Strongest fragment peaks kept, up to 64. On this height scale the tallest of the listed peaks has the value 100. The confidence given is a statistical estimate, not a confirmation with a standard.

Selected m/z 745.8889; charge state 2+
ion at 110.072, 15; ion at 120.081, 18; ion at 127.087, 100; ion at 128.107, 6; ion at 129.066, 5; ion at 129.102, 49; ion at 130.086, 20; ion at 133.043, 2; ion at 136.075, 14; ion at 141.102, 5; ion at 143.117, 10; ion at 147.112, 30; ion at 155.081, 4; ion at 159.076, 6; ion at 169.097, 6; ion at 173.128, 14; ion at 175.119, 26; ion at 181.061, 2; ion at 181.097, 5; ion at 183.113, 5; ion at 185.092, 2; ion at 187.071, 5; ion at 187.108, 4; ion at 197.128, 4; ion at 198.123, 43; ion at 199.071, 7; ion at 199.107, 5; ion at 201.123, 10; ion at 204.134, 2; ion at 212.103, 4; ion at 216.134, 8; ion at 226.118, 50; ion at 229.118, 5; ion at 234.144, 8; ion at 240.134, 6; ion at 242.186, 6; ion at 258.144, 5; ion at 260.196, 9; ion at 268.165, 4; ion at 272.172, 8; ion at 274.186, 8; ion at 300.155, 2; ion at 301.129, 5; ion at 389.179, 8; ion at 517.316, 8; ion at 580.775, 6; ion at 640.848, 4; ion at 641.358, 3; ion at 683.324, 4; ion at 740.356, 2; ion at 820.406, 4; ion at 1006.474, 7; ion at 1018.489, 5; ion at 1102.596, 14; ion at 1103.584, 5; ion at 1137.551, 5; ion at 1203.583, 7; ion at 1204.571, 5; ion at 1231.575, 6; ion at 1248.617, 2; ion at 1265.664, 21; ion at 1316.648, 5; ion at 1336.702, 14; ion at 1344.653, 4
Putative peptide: (cam)-PAYFQRPENALK (prob. 0.85)
Mass error: -3.0 ppm
Cleavages seen: 7 of 11
Source protein: Eukaryotic translation initiation factor 3 subunit A (EIF3A, Q14152)
Residues: 2-13
Ion assignments:
120.081,imm. F
127.087,a1+
129.102,y1-H2O+
130.086,y1-NH3+
136.075,imm. Y
147.112,y1+
155.081,b1+
198.123,a2+
226.118,b2+
242.186,y2-H2O+
260.196,y2+
389.179,b3+
580.775,b9++
820.406,b6+
1102.596,y9+
1203.583,a10+
1231.575,b10+
1248.617,y10-NH3+
1265.664,y10+
1336.702,y11+
1344.653,b11+

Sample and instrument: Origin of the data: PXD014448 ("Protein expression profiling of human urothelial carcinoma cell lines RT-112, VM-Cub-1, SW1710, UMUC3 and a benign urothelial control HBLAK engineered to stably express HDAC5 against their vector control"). The sample analysed here came from Homo sapiens. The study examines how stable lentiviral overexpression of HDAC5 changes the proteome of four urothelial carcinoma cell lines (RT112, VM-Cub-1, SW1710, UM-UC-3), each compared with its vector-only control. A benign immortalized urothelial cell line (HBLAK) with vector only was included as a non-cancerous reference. Conditions of this sample: strain: UM-UC-3; material: cultured cells; genotype: HDAC5 overexpression (lentiviral); health: urothelial carcinoma; medium: DMEM GlutaMAX with 10% fetal calf serum. Digestion: trypsin. Instrument and fragmentation method: Q Exactive, HCD.